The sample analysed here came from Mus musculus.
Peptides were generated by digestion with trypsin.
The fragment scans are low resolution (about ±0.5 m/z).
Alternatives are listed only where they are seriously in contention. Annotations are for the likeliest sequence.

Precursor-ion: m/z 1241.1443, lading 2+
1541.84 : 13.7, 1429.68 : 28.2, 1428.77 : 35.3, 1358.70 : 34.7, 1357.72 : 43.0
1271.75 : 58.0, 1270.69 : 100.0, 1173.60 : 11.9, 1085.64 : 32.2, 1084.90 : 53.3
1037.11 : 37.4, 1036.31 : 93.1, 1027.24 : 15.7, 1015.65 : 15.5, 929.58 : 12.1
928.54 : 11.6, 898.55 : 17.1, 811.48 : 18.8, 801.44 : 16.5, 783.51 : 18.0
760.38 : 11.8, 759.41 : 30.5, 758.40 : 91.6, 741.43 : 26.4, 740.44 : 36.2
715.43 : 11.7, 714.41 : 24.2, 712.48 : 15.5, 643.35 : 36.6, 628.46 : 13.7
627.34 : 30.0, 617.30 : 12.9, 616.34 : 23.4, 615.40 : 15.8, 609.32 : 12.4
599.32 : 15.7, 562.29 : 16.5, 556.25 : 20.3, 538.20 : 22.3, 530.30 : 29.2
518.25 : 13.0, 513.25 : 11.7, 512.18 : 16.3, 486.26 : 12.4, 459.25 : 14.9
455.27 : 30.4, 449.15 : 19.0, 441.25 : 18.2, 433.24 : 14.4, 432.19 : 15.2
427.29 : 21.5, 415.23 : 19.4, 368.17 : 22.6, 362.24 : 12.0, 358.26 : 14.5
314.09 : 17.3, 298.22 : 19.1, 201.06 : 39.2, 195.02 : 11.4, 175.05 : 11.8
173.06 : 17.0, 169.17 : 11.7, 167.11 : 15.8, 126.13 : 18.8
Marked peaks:
ion	m/z
y1	175.05
y3	449.15
y4	562.29
y6	758.40
y8	928.54
y9	1015.65
y11	1173.60
y12	1270.69
y13	1357.72
y14	1428.77
y15	1541.84
y20^2	1036.31
y21^2	1084.90
b2	201.06
b3	314.09
y3-17	432.19
y5-18	643.35
y20-18^2	1027.24
a2	173.06
y6-18 or a7	740.44
y6 isotope	759.41
y12 isotope	1271.75
y13 isotope	1358.70
y14 isotope	1429.68
Best match: AELPPPYTAIASPGTSGIPVINC(cam)R
Assignment confidence: 99%
Precursor mass error: +0.3 ppm
Explained intensity: 53%
Source protein: Type 2 phosphatidylinositol 4,5-bisphosphate 4-phosphatase (Pip4p2, Q9CZX7)
Position in protein: 36-59
Order taken from the database: A1-E2, P5-A9, G14-T15, G17-I18, P19-V20, N22-C23